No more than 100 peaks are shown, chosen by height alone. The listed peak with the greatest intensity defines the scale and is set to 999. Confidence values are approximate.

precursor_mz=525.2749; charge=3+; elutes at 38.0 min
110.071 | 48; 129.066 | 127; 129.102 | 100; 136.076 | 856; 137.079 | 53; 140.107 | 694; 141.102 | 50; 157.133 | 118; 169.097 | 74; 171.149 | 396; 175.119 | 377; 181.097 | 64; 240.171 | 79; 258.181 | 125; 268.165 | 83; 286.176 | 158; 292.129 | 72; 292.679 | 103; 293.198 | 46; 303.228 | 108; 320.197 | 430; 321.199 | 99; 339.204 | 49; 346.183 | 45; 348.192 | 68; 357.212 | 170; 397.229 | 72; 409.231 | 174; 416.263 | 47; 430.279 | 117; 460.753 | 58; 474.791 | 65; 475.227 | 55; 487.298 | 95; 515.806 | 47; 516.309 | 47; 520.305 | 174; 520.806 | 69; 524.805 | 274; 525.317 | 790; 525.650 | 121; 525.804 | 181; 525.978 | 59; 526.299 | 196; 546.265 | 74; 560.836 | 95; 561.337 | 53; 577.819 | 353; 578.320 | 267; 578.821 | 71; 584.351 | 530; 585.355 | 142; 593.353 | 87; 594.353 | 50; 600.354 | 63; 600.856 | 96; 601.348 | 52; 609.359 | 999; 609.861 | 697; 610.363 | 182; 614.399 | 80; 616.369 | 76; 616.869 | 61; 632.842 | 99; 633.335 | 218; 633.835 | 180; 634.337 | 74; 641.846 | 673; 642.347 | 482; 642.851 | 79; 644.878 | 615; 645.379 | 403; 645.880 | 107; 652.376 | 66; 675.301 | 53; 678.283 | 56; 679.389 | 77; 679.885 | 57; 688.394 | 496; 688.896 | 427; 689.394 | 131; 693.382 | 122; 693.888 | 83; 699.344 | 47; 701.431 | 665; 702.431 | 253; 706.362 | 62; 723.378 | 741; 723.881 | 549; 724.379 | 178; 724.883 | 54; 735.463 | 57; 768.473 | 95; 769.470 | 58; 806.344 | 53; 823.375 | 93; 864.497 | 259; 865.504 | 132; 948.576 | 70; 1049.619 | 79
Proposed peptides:
#1 GAYQDRDK[+56.0262]PAQIR 0.90
Formula: C67H108N22O22; Mass error: +1.3 ppm; Share of listed intensity explained: 36%; Bonds covered: 9 of 12; Protein: T-complex protein 1 subunit delta (CCT4, P50991); Protein positions: 22-34; Taxon: Homo sapiens
Fragment annotation:
129.07 → b(2)
136.08 → Imm-Y
137.08 → Imm-Y iso1
175.12 → y(1)
292.13 → b(3)
292.68 → y(5)++
416.26 → y(3)
487.30 → y(4)
520.31 → y(8)++
520.81 → y(8)++ iso1
577.82 → y(9)++
578.32 → y(9)++ iso1
578.82 → y(9)++ iso2
584.35 → y(5)
585.36 → y(5) iso1
632.84 → y(10)-H2O++
633.34 → y(10)-NH3++
633.84 → y(10)-NH3++ iso1
634.34 → y(10)-NH3++ iso2
641.85 → y(10)++
642.35 → y(10)++ iso1
642.85 → y(10)++ iso2
723.38 → y(11)++
723.88 → y(11)++ iso1
724.38 → y(11)++ iso2
724.88 → y(11)++ iso3
768.47 → y(6)
769.47 → y(6) iso1
806.34 → b(7)

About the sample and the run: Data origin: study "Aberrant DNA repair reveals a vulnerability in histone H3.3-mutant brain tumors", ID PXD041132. Source organism: Homo sapiens. Sample details: strain: U2OS; material: cells (histone gel bands from total extract). The enzyme used for digestion was trypsin. Which instrument and fragmentation? Q Exactive HF and HCD.